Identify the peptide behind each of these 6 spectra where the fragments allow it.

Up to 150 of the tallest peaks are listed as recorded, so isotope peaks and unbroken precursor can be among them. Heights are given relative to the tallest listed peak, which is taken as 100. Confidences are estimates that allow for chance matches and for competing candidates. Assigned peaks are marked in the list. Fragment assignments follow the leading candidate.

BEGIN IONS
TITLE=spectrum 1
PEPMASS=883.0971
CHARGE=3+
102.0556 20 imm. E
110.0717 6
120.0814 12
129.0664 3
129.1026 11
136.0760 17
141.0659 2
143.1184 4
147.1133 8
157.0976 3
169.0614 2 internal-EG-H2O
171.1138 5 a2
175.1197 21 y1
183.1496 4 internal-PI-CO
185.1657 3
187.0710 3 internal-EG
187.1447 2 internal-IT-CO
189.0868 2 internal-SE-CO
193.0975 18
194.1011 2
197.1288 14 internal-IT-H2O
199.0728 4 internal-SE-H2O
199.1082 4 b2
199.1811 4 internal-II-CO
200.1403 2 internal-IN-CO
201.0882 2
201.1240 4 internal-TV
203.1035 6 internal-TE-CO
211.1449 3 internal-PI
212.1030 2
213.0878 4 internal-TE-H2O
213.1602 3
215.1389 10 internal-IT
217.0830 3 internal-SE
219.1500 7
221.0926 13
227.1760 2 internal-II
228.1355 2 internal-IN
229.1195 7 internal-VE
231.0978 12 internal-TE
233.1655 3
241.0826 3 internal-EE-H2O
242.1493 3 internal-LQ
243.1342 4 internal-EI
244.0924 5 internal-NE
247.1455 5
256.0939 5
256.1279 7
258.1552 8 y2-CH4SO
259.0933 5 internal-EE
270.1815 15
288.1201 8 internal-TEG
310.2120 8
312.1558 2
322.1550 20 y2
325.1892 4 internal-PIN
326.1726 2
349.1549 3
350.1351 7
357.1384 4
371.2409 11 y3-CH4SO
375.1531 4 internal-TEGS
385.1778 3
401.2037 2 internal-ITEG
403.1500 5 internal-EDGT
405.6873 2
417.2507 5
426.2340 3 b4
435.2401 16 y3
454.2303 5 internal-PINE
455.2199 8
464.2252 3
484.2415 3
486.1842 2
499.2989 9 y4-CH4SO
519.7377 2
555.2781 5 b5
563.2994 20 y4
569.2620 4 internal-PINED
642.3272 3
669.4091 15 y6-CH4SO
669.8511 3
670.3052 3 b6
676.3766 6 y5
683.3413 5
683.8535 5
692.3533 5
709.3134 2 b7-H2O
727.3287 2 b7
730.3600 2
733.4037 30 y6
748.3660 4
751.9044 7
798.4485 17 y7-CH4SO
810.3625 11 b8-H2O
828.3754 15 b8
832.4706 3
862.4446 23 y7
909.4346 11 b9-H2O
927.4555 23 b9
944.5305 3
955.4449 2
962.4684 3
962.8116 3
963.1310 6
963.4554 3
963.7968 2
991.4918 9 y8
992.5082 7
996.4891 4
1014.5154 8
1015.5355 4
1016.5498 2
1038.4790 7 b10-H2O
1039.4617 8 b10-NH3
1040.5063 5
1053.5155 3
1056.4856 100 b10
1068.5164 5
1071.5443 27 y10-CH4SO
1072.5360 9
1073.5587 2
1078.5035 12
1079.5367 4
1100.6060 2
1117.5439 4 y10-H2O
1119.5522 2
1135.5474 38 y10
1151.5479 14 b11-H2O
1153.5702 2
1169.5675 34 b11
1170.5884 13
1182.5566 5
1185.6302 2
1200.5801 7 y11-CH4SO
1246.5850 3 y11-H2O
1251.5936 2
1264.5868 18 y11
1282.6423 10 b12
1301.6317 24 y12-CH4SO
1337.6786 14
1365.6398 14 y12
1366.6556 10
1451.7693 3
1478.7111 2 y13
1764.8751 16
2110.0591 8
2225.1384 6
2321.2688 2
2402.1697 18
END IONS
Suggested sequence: TPINEDGTVEIITEGSEEGLQIM[+15.9949]R (near certain)
Error: +0.0 ppm | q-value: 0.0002 | Order not shown by the fragments: T1-P2, I3-N4, G15-S16

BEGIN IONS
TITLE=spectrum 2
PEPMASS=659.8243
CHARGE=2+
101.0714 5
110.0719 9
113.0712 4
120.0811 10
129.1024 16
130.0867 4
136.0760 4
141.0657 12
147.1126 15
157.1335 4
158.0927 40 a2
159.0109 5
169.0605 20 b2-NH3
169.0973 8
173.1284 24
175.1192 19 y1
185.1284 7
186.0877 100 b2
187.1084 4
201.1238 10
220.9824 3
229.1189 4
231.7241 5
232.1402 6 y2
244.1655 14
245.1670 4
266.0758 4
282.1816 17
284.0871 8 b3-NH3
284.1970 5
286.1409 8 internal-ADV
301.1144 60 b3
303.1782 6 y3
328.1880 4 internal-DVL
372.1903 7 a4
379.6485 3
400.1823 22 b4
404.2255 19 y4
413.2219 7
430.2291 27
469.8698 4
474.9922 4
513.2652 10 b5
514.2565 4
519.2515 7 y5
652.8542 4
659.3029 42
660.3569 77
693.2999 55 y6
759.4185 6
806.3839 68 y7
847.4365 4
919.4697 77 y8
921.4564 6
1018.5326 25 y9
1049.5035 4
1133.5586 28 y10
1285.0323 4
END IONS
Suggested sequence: NADVLIC[+71.0371]DTAGR (very likely)

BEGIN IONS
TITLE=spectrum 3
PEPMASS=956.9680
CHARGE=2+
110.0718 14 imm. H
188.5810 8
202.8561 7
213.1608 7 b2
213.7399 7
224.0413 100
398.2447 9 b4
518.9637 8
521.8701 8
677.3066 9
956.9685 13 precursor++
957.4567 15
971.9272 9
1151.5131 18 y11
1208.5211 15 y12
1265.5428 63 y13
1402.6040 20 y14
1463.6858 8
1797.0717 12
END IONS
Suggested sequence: VLGQLHGGPSSC[+71.0371]SATGTNR (very likely)

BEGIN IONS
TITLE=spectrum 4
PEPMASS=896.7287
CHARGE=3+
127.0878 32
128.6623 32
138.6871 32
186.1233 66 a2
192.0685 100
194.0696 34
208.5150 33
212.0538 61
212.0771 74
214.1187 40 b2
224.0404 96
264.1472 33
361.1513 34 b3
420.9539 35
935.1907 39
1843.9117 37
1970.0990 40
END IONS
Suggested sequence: NVM[+15.9949]C[+71.0371]ASNPYQSEIHSEVYEWSK (toss-up)

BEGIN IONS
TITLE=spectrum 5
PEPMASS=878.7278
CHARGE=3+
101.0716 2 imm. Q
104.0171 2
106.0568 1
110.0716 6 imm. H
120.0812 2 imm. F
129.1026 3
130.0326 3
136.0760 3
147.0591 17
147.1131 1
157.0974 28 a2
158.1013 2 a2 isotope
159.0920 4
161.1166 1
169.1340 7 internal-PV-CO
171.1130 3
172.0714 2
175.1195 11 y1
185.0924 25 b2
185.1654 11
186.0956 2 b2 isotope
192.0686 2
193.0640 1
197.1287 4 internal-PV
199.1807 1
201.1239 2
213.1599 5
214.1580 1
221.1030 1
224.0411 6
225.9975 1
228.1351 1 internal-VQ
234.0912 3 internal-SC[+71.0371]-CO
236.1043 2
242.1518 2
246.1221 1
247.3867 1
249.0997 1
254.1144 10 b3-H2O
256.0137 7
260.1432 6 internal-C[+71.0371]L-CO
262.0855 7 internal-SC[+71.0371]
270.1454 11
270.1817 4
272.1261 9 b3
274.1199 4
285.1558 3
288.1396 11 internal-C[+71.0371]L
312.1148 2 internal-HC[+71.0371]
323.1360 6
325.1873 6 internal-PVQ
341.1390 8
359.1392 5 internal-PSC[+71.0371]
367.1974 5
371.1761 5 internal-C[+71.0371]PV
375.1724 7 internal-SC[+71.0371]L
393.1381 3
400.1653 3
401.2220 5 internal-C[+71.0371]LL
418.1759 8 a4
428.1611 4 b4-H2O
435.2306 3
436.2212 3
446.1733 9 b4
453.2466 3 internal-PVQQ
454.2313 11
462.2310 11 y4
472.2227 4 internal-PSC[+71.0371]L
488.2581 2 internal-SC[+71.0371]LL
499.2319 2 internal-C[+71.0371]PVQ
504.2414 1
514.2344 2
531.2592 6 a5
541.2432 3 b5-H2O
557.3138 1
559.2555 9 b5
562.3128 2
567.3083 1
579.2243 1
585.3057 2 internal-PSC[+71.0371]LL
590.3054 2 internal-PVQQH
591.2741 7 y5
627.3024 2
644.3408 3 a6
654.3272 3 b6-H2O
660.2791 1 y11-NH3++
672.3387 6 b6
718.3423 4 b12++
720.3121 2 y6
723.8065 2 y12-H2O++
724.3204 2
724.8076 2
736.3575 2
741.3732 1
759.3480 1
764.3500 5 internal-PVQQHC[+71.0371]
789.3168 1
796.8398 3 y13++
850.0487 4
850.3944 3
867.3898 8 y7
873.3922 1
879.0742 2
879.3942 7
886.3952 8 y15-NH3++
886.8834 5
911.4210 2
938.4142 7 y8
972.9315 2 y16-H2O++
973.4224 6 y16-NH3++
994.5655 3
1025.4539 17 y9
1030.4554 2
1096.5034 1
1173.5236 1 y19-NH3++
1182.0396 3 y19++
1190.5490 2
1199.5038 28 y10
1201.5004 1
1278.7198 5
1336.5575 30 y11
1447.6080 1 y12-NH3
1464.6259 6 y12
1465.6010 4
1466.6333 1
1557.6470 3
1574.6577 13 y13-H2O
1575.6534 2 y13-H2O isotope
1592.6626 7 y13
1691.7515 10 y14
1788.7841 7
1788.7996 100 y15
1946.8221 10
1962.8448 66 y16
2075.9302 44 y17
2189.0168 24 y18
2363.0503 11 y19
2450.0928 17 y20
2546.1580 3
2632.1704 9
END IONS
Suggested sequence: SPSC[+71.0371]LLC[+71.0371]PVQQHC[+71.0371]SAFEEGTER (very likely)

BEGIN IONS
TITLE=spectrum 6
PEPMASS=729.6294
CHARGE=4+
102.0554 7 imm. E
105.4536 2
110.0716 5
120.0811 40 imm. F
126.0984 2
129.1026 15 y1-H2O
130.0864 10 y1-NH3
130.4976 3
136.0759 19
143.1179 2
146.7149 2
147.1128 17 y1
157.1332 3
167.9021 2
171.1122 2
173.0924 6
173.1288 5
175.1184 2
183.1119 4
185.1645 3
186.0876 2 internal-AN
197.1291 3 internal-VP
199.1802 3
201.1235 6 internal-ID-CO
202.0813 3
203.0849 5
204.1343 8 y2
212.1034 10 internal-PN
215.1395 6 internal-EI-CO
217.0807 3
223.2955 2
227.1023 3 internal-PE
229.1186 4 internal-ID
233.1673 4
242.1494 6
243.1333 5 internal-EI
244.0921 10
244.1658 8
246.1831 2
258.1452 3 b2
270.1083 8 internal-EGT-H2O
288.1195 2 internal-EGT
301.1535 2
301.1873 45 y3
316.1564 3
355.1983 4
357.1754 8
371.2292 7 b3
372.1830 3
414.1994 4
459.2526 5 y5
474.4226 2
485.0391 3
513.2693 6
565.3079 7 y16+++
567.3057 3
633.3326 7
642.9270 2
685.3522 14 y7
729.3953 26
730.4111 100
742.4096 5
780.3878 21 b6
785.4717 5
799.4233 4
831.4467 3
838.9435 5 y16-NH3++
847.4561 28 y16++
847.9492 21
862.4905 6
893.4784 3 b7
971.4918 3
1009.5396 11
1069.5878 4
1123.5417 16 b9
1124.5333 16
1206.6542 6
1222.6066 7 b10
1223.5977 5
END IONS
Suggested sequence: KEIFDFIDDVPNLVRPANFPEGTPGK (very likely)
Error: +0.7 ppm | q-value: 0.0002 | Order not shown by the fragments: K1-E2, F4-F6, P11-F19, P20-E21, G22-T23

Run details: Biological source: Bacillus subtilis subsp. subtilis str. 168. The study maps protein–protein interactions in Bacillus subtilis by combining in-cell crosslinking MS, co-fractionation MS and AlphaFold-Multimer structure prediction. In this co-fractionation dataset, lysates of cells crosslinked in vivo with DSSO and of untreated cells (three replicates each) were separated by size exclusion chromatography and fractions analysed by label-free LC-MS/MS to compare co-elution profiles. Digestion was done with trypsin. Which instrument? Q Exactive.